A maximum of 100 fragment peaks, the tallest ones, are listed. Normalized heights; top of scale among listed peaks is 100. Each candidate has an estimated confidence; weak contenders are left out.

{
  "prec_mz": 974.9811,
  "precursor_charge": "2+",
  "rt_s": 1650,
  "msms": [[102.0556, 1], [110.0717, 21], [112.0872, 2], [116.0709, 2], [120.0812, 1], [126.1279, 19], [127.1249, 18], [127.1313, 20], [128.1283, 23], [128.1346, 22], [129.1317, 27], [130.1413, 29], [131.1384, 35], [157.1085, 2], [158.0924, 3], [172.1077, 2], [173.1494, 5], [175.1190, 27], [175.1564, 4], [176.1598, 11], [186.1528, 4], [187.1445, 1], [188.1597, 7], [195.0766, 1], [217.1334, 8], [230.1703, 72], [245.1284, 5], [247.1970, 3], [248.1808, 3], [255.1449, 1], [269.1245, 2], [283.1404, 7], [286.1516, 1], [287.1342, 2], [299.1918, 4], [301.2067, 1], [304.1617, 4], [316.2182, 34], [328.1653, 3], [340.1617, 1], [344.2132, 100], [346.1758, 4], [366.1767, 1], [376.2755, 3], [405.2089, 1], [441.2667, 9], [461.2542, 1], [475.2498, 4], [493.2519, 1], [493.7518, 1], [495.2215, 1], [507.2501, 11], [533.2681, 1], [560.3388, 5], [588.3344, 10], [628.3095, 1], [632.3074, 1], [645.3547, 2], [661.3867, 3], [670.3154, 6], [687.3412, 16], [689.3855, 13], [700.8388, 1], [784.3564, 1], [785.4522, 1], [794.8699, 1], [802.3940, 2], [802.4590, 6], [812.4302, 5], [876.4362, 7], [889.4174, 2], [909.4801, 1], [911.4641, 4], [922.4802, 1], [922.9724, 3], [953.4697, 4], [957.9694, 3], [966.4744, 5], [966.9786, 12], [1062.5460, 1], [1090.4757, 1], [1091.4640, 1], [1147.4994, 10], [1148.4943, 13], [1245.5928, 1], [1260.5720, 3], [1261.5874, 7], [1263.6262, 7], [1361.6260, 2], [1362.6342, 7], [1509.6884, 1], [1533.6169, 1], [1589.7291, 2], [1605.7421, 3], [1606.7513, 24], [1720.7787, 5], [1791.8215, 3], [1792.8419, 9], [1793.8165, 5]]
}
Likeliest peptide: TKNPFTLGDSSNPGQTER - strong, 90%
Modified residues: none
Molecular formula: C81H129N25O31
Calculated mass: 1947.9286 Da
Explained intensity: 13%
Bonds covered: 10 of 17
Source protein: Zinc finger protein ZPR1 (ZPR1, O75312)
Residues the ladder does not order: T1-N3, P4-F5, D9-N12, P13-G14
Fragment ions: 102.0556 imm(E) | 112.0872 imm(R-NH3) | 120.0812 imm(F) | 157.1085 y(1)-H2O | 158.0924 y(1)-NH3 | 175.1190 y(1) | 286.1516 y(2)-H2O | 287.1342 y(2)-NH3 | 304.1617 y(2) | 405.2089 y(3) | 533.2681 y(4) | 670.3154 y(6)-NH3 | 687.3412 y(6) | 784.3564 y(7)-NH3 | 794.8699 y(15)-NH3(2+) | 1090.4757 y(10) | 1147.4994 y(11) | 1148.4943 y(11) M+1 | 1260.5720 y(12) | 1361.6260 y(13) | 1605.7421 y(15)

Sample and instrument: Sample: Homo sapiens. Fragmentation was done with HCD.